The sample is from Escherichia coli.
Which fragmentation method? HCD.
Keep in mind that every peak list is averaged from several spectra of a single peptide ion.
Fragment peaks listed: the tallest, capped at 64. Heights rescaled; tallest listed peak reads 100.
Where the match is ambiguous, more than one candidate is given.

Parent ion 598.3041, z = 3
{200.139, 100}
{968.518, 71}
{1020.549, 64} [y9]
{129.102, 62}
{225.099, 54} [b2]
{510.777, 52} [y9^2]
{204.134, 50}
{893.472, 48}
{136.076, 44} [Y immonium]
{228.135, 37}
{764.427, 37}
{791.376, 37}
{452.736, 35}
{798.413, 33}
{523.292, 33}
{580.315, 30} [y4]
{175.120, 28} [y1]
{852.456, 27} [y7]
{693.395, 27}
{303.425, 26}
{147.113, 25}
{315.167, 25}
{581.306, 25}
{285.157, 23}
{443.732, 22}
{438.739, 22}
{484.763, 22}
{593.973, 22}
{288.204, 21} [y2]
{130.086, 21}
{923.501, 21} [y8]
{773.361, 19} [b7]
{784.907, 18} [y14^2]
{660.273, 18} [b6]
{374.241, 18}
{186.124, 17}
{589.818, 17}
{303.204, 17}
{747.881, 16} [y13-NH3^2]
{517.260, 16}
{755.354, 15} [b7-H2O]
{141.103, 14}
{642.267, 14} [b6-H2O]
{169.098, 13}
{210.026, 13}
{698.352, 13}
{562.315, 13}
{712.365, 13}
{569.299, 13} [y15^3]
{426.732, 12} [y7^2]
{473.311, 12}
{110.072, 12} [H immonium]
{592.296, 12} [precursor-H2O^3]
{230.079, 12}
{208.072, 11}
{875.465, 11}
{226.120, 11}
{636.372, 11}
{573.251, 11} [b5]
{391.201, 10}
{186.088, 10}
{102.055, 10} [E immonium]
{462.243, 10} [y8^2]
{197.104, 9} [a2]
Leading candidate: SHGQYSLPASGKYELR
Confidence in the match: 0.99
Mods: none
Explained intensity: 34%
Bond coverage: 10 of 15
Protein match: Inhibitor of g-type lysozyme (pliG, P76002)
Protein positions: 95-110
Taxon: Escherichia coli
Order taken from the database: G3-Y5, S10-K12, Y13-E14